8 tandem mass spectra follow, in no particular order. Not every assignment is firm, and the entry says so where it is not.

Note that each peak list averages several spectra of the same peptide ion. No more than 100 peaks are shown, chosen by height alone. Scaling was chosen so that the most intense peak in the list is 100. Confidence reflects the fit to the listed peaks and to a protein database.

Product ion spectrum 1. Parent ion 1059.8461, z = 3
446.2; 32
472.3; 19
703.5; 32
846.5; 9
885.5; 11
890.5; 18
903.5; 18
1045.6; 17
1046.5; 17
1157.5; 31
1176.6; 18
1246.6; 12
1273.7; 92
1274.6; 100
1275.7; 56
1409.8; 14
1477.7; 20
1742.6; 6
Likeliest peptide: VGNSLVDAFTLQYYEGFPMDQVAWGEIK (fairly confident, 90%)
Peak assignments: [(446.2, "y4"), (703.5, "y6"), (885.5, "y15^2 or b9-18"), (903.5, "b9"), (1045.6, "y9"), (1176.6, "y10"), (1273.7, "y11"), (1477.7, "y13")]

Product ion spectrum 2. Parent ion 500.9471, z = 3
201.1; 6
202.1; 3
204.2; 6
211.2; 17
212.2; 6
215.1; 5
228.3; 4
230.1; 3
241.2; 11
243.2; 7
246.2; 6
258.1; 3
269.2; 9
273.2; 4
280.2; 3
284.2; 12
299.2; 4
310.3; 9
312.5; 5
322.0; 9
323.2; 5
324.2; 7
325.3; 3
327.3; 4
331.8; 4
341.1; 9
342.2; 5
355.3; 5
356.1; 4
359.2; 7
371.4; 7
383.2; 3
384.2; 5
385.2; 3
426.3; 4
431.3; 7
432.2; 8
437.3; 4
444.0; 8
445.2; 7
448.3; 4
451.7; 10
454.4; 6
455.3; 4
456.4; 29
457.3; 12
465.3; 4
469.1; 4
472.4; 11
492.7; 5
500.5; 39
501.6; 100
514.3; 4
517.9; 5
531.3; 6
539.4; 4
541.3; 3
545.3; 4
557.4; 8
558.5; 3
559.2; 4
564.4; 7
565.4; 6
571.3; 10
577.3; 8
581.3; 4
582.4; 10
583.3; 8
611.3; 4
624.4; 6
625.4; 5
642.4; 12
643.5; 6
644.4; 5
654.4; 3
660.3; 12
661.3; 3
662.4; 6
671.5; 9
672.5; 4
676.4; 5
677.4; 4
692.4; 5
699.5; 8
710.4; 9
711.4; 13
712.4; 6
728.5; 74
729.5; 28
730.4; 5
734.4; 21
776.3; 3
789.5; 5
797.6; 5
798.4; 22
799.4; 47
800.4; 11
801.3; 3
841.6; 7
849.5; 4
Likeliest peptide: STLEQTIGNTPLVK (confident, 99%)
Peak assignments: [(246.2, "y2"), (284.2, "b3-18"), (359.2, "y3"), (431.3, "b4"), (456.4, "y4"), (457.3, "y4 iso1"), (557.4, "y5"), (558.5, "y5 iso1"), (559.2, "b5"), (642.4, "b6-18"), (643.5, "b6-18 iso1"), (660.3, "b6"), (661.3, "b6 iso1"), (671.5, "y6"), (672.5, "y6 iso1"), (728.5, "y7"), (729.5, "y7 iso1"), (841.6, "y8")]

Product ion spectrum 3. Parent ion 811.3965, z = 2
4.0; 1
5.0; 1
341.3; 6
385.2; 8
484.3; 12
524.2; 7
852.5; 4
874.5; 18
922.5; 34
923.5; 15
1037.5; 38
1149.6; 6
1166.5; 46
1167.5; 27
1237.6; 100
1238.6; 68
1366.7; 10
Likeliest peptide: VN[Deamidated]GIAEDLTWEAFR (fairly confident, 90%)
Peak assignments: [(385.2, "b4"), (922.5, "y7"), (923.5, "y7 iso1"), (1037.5, "y8"), (1149.6, "y9-17"), (1166.5, "y9"), (1167.5, "y9 iso1"), (1237.6, "y10"), (1238.6, "y10 iso1")]

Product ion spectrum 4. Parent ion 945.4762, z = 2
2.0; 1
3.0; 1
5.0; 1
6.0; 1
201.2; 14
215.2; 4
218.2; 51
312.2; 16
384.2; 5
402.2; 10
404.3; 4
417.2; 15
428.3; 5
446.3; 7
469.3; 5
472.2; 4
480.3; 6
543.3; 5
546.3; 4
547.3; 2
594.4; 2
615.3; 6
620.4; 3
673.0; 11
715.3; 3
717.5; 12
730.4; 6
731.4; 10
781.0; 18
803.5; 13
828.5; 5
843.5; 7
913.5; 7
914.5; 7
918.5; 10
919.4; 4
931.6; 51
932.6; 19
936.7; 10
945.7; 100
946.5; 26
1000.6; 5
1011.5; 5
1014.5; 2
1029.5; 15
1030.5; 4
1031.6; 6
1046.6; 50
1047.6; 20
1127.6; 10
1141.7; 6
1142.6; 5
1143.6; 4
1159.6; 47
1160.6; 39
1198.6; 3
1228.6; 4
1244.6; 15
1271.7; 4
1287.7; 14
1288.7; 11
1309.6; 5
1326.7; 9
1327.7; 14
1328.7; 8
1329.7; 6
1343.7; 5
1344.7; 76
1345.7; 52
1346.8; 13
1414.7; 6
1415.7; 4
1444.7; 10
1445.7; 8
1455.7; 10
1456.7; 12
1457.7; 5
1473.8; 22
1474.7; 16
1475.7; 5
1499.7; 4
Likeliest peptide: SELSEGQIDTLRDEVAK (confident, 99%)
Peak assignments: [(201.2, "y2-17"), (218.2, "y2"), (312.2, "b3-18"), (417.2, "b4"), (428.3, "y4-18"), (446.3, "y4"), (543.3, "y5-18"), (546.3, "b5"), (673.0, "y12^2"), (717.5, "y6"), (731.4, "b7"), (781.0, "y14^2"), (913.5, "y8-18"), (931.6, "y8"), (932.6, "y8 iso1"), (936.7, "precursor-18^2"), (1029.5, "y9-17"), (1030.5, "y9-17 iso1"), (1046.6, "y9"), (1047.6, "y9 iso1"), (1141.7, "y10-18"), (1159.6, "y10"), (1160.6, "y10 iso1"), (1287.7, "y11"), (1288.7, "y11 iso1"), (1326.7, "y12-18"), (1327.7, "y12-17"), (1328.7, "y12-17 iso1"), (1329.7, "b12"), (1344.7, "y12"), (1345.7, "y12 iso1"), (1444.7, "b13"), (1445.7, "b13 iso1"), (1455.7, "y13-18"), (1456.7, "y13-17"), (1457.7, "y13-17 iso1"), (1473.8, "y13"), (1474.7, "y13 iso1")]

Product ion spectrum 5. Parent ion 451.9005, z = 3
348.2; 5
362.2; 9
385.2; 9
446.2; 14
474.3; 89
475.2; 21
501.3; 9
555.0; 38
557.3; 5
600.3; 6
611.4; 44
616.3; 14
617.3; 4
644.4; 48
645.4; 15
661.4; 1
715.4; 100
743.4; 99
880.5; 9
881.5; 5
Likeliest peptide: VERN[Deamidated]GSVHIDAR (confident, 99%)
Peak assignments: [(385.2, "b3"), (446.2, "precursor-18^3"), (474.3, "y4"), (475.2, "y4 iso1"), (555.0, "b10^2"), (557.3, "b5"), (611.4, "y5"), (616.3, "a6"), (644.4, "b6"), (645.4, "b6 iso1"), (743.4, "b7"), (880.5, "b8"), (881.5, "b8 iso1")]

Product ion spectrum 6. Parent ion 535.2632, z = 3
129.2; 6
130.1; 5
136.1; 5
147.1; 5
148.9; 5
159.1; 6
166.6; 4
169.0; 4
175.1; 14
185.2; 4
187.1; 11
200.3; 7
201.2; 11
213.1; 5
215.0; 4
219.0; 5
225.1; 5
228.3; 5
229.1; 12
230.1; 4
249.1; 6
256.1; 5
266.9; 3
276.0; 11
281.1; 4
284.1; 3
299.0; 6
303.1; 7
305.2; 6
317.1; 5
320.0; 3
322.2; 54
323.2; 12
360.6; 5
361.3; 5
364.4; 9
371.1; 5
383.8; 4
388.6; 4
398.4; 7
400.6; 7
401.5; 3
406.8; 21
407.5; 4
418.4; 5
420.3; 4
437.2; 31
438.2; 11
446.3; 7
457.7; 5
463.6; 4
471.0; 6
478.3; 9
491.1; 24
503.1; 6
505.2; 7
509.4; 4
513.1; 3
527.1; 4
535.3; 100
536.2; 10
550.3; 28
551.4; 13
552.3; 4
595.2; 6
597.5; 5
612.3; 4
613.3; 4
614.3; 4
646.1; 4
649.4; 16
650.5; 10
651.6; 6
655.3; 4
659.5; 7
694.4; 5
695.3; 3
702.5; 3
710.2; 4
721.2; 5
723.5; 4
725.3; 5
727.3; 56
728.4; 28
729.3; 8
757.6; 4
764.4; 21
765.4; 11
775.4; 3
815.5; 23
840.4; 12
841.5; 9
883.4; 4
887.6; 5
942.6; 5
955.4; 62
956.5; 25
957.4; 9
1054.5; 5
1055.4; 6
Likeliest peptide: YRYEDIDVLDFR (confident, 99%)
Peak assignments: [(175.1, "y1"), (305.2, "y2-17"), (322.2, "y2"), (364.4, "b5^2"), (437.2, "y3"), (438.2, "y3 iso1"), (478.3, "b7^2"), (550.3, "y4"), (551.4, "y4 iso1"), (612.3, "b4"), (649.4, "y5"), (727.3, "b5"), (728.4, "b5 iso1"), (764.4, "y6"), (765.4, "y6 iso1"), (840.4, "b6"), (955.4, "b7"), (956.5, "b7 iso1"), (1054.5, "b8")]

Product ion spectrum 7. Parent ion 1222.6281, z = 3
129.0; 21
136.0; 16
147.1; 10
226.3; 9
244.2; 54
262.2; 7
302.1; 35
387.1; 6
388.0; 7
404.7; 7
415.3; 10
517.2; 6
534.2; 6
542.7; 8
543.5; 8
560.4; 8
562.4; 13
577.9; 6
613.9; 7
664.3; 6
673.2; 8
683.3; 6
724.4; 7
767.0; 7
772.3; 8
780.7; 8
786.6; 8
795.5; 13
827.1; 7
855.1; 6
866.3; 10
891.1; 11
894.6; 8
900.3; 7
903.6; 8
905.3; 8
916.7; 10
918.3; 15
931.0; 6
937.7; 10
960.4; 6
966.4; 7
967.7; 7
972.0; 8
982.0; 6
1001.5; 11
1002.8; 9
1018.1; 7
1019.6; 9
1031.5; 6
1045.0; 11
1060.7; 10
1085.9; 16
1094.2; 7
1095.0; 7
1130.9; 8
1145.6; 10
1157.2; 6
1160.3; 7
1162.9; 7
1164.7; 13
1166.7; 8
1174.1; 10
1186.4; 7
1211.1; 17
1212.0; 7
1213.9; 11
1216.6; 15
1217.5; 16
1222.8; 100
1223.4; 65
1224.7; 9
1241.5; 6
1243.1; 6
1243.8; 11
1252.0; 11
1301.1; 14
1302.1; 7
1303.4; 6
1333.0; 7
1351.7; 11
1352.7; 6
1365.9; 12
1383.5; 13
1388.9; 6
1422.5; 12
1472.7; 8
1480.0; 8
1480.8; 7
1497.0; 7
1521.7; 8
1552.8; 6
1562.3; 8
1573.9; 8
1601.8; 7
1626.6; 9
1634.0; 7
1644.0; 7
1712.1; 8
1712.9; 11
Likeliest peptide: SDVLFNFN[Deamidated]KATLKPEGQAALDQLYSQLSNLDPK (tentative, 55%); alternatively SDVLFN[Deamidated]FNKATLKPEGQAALDQLYSQLSNLDPK (doubtful, 30%)
The doubt is over which residue is modified.
Peak assignments (best match): [(129.0, "y1-18"), (136.0, "Imm-Y"), (147.1, "y1"), (244.2, "y2"), (302.1, "b3"), (415.3, "b4"), (562.4, "b5"), (1001.5, "y9"), (1094.2, "y20^2"), (1164.7, "y10"), (1351.7, "b12"), (1352.7, "b12 iso1"), (1422.5, "y26^2"), (1552.8, "y28^2"), (1626.6, "y29^2"), (1634.0, "y14"), (1712.1, "b31^2")]

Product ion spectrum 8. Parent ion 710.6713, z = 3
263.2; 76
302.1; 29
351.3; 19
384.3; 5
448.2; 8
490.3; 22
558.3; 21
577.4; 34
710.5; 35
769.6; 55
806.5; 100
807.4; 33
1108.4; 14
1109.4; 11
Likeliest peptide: YVAQIPGFQC[Carbamidomethyl]C[Carbamidomethyl]GTASTLEK (tentative, 60%)
Peak assignments: [(263.2, "b2"), (490.3, "y4"), (558.3, "b5-17"), (577.4, "y5"), (769.6, "y14-18^2"), (806.5, "y8"), (807.4, "y8 iso1"), (1108.4, "y10-18"), (1109.4, "y10-18 iso1")]

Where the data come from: The sample was obtained from Escherichia coli. Peptide fragmentation: HCD. Expect fragment mass errors of up to 0.5 m/z.